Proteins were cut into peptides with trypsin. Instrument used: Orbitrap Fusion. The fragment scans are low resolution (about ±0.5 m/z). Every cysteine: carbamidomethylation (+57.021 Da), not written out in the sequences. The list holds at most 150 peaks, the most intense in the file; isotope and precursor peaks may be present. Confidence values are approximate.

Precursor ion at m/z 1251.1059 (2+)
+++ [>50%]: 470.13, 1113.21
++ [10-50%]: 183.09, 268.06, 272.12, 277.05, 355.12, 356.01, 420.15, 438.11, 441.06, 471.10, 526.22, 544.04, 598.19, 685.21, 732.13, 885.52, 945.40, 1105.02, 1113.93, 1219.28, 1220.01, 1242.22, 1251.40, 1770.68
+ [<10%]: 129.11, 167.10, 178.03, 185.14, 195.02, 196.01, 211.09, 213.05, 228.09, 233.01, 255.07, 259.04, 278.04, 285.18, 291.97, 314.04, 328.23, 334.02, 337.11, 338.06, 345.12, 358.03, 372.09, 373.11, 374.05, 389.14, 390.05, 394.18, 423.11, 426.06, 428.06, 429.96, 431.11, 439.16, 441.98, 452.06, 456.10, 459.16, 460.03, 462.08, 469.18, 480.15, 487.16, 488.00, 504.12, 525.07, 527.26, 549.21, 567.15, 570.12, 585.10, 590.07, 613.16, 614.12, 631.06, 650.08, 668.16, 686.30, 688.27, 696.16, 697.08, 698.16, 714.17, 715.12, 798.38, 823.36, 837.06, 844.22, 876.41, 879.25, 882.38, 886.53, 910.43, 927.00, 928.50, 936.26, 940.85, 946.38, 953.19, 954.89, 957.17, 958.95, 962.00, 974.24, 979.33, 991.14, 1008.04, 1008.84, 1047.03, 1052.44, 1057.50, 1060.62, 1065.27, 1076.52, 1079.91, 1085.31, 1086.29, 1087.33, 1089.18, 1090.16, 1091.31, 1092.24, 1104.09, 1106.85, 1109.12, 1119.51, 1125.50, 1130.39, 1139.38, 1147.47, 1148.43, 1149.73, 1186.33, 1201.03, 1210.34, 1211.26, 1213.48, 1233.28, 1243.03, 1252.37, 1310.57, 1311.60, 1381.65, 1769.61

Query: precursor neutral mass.
2500.197 Da, from (m/z − 1.00728) × 2.

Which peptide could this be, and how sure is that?
EM(ox)PLGSTPYQAYSDFLSKPTPR
Probability correct: 0.99
Other candidates: none close

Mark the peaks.
1113.21 y20^2
470.13 y4
885.52 y15^2
277.05 b2
945.40 y8
685.21 y6
356.01 b3-H2O or y3-NH3
598.19 y5
732.13 b7
1242.22 parent-H2O^2
272.12 y2
526.22 b5-H2O
471.10 y4 13C
355.12 y3-H2O
544.04 b5
1104.09 y20-H2O^2
798.38 y7
946.38 y8 13C
259.04 b2-H2O
469.18 b4-H2O
487.16 b4
1060.62 y9
714.17 b7-H2O
613.16 b6-H2O
1147.47 y10
459.16 a4
1148.43 y10 13C
373.11 y3
1310.57 y11
1311.60 y11 13C
1381.65 y12
488.00 b4 13C
715.12 b7-H2O 13C
631.06 b6
255.07 y2-NH3
614.12 b6-H2O 13C
974.24 b9-H2O
686.30 y6 13C

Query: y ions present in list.
y2, y3, y4, y5, y6, y7, y8, y9, y10, y11, y12, y15 and y20.

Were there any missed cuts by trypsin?
Missed sites: 0.

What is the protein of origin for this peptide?
Small ribosomal subunit protein uS5 (RpS2, P31009, Drosophila melanogaster), residues 241 to 262.